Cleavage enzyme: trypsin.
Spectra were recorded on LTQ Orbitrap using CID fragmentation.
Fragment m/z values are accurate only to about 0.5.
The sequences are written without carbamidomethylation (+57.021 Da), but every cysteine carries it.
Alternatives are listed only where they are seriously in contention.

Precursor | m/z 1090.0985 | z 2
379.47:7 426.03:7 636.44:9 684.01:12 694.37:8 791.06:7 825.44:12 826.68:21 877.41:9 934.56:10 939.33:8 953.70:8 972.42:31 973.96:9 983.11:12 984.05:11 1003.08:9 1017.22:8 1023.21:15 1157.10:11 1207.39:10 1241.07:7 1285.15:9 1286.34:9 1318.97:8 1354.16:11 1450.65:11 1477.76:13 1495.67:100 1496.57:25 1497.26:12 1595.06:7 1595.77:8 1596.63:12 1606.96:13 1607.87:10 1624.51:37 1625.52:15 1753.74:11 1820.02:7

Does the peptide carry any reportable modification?
Modifications to report: none.

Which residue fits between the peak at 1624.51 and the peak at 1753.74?
The match is glutamate (E): gap 129.23, residue mass 129.04.

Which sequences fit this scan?
NVVIEEPLEALFIQNSHVK (99%)

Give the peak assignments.
- b4, 426.03
- b6, 684.01
- y7, 825.44
- b8-NH3 or y15++, 877.41
- y8, 972.42
- b18++, 1017.22
- b9, 1023.21
- b11, 1207.39
- b13-NH3, 1450.65
- y13-H2O, 1477.76
- y13, 1495.67
- y13 iso1, 1496.57
- b14, 1595.77
- y14, 1624.51
- y14 iso1, 1625.52
- y15, 1753.74

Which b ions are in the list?
b4, b6, b9, b11, b14 and b18.

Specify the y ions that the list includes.
y7, y8, y13, y14 and y15.

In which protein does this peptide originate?
Fe-S cluster assembly protein SufD (C8U37_1127, A0A2T5IIV9), residues 157 to 175.